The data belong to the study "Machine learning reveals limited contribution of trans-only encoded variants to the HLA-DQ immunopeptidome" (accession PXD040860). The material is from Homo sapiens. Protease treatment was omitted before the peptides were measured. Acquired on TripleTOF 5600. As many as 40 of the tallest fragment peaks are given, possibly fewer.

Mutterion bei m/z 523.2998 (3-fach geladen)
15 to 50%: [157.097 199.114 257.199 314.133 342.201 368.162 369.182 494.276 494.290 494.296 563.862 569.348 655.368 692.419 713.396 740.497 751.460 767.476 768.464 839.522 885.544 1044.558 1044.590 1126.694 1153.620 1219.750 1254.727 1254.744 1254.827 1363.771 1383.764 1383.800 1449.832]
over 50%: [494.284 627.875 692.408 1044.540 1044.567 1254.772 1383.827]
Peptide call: SPEGAGALLRKQELV (confidence 90%)
Calculated monoisotopic mass: 1566.8730 Da
Matched intensity: 32%
Bond coverage: 5 of 14
Observed mass: 1566.878 Da
Residues the ladder does not order: G4-A5, G6-L8, L9-V15
Peak assignments: y7 at 885.544; y10 at 1126.694; y10²⁺ at 563.862; y12 at 1254.744; y12²⁺ at 627.875; y13 at 1383.800; y13²⁺ at 692.408; y14³⁺ at 494.284; b3 at 314.133; y3-H2O at 342.201; a2 at 157.097